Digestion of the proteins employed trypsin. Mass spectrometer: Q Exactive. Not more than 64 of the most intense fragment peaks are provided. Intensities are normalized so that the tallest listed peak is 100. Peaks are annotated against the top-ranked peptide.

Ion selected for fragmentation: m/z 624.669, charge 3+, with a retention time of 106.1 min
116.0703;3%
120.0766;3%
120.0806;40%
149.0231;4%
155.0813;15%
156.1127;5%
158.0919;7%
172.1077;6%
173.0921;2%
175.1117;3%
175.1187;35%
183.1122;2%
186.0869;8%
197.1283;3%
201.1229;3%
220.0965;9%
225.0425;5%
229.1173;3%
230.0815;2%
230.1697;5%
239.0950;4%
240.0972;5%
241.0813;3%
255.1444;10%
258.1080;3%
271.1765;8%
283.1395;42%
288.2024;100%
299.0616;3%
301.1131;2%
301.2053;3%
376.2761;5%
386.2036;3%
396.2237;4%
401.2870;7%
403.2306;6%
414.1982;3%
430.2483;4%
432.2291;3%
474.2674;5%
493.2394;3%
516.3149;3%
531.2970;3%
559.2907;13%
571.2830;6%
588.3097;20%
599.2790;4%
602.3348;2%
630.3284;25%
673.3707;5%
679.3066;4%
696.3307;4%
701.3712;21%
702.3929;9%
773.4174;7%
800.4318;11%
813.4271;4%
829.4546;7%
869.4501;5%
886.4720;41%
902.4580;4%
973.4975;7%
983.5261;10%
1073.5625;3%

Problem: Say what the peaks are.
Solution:
175.1187,y1
288.2024,y2
401.2870,y3
516.3149,y4
773.4174,y6
902.4580,y7
973.4975,y8
301.2053,b1
430.2483,b2
559.2907,b3
630.3284,b4
701.3712,b5
800.4318,b6
158.0919,y1-NH3
271.1765,y2-NH3
531.2970,a3
602.3348,a4
673.3707,a5
201.1229,internal DL-CO
229.1173,internal DL
240.0972,internal EQ-H2O
258.1080,internal EQ
230.1697,intact tag

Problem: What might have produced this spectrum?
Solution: [+229.1629]-AEEAAVVAEQEDLLR (99%)

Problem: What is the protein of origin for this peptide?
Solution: Golgin subfamily A member 1 (GOLGA1, Q92805), residues 557 to 571.

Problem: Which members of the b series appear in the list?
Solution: b1, b2, b3, b4, b5 and b6.

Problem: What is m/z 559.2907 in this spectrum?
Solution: m/z 559.2907: b3, the first 3 residues (AEE), charge 1+.

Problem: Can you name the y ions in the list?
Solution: y1, y2, y3, y4, y6, y7 and y8.